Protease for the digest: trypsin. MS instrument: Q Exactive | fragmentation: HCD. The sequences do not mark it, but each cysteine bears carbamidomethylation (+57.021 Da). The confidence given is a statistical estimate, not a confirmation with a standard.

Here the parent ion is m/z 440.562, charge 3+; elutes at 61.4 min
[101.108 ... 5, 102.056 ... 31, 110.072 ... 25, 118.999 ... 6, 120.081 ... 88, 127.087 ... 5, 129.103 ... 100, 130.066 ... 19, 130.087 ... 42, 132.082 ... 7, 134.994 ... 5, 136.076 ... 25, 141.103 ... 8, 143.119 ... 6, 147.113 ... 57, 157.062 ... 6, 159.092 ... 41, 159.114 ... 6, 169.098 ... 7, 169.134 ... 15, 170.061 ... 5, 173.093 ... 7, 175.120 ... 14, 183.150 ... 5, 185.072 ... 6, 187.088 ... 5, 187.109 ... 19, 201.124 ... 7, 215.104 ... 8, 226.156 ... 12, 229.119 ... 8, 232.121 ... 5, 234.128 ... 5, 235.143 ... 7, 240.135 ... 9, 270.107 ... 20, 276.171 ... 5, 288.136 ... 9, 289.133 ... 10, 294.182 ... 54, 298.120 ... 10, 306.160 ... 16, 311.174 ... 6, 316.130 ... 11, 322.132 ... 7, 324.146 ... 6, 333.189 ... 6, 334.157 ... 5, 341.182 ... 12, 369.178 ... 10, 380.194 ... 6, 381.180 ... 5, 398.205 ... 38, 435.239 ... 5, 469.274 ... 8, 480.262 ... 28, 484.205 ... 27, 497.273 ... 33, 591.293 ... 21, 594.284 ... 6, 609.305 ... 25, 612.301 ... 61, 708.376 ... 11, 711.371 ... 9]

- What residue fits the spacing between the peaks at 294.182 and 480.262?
  For a gap of 186.080, the match is tryptophan (W), with residue mass 186.079.

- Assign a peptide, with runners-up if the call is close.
  KPGDVDVEWFK - very high, 99%

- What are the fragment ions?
  101.108: a1
102.056: imm(E)
120.081: imm(F)
129.103: y1-H2O
130.087: y1-NH3
147.113: y1
159.092: imm(W)
187.109: DV-CO internal
201.124: VE-CO internal
215.104: DV internal
226.156: b2
229.119: VE internal
232.121: y3-NH3^2
240.135: b5-H2O^2
276.171: y2-H2O
288.136: EW-CO internal
294.182: y2
298.120: EW-H2O internal
306.160: WF-CO internal
316.130: EW internal
334.157: WF internal
369.178: PGDV internal
380.194: b4-H2O
381.180: b4-NH3
398.205: b4
480.262: y3
484.205: PGDVD internal
497.273: b5
591.293: y4-H2O
609.305: y4
612.301: b6
708.376: y5
711.371: b7

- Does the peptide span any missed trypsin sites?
  The peptide contains none.

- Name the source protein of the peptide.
  Hydroxylamine oxidoreductase (hao, Q1PX48, Kuenenia stuttgartiensis), residues 508 to 518; number of other genes with the same peptide: 1.

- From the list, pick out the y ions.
  y1, y2, y3, y4 and y5.